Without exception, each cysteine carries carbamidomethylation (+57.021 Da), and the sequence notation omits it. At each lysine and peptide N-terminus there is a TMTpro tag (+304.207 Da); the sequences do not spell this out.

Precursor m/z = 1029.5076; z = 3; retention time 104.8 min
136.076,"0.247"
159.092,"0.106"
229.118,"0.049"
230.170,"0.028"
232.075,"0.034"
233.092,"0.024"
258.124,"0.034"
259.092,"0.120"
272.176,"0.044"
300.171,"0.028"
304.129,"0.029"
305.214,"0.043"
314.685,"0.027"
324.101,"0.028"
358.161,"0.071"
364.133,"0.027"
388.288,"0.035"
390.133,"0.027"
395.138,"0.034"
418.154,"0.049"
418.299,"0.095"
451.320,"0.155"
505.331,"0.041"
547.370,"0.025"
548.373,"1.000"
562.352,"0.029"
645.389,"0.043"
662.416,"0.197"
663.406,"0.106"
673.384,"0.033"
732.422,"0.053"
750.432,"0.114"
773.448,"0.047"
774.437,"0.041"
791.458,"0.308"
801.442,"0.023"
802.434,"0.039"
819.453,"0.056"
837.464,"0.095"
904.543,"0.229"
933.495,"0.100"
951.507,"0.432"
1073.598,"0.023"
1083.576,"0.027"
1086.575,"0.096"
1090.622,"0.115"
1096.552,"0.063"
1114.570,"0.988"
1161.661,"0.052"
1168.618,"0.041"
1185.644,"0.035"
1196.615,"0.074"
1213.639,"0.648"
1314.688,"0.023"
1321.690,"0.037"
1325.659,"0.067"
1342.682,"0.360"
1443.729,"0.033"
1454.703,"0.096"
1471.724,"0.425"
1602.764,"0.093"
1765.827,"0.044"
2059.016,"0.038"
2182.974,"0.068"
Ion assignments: 451.320: y1; 548.373: y2; 662.416: y3; 791.458: y4; 904.543: y5; 1090.622: y6; 1161.661: y7; 1321.690: y8; 418.299: b1; 505.331: b2; 562.352: b3; 663.406: b4; 750.432: b5; 837.464: b6; 951.507: b7; 1114.570: b8; 1213.639: b9; 1342.682: b10; 1471.724: b11; 1602.764: b12; 1765.827: b13; 2182.974: b16; 773.448: y4-H2O; 774.437: y4-NH3; 1073.598: y6-NH3; 645.389: b4-H2O; 732.422: b5-H2O; 819.453: b6-H2O; 933.495: b7-H2O; 1096.552: b8-H2O; 1196.615: b9-NH3; 1325.659: b10-NH3; 1454.703: b11-NH3; 1086.575: a8; 1185.644: a9; 1314.688: a10; 1443.729: a11; 229.118: internal VE; 232.075: internal CA; 258.124: internal AW; 259.092: internal EE; 272.176: internal WL-CO; 300.171: internal WL; 324.101: internal YC; 358.161: internal VEE; 390.133: internal EEM; 395.138: internal YCA; 418.154: internal CAW; 136.076: Imm-Y; 159.092: Imm-W; 305.214: tag ion
Ranking:
* LSGTSSNYVEEMYCAWLENPK	confident
Molecular formula: C124[13C]14H210N28[15N]4O43S2; Calculated mass: 3085.5022 Da; Matched intensity: 95%; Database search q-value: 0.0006; Protein: 2-oxoglutarate dehydrogenase complex component E1 (Ogdh, Q5XI78); Residues: 50-70; Species: Rattus norvegicus; Observed mass: 3085.501 Da; Residues the ladder does not order: none

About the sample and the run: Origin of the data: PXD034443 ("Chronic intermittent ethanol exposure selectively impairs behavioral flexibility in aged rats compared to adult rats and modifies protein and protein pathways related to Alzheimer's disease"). The sample analysed here came from Rattus norvegicus. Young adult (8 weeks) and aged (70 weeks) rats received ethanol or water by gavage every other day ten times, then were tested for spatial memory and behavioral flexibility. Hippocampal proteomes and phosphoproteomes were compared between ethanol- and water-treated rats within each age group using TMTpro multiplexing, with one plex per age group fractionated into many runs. Sample details: material: hippocampus; time: young adult (8 weeks old at start); tmt mix: ethanol gavage and water gavage rats; fraction: 5. Proteolytic enzyme: trypsin. MS used: Q Exactive HF.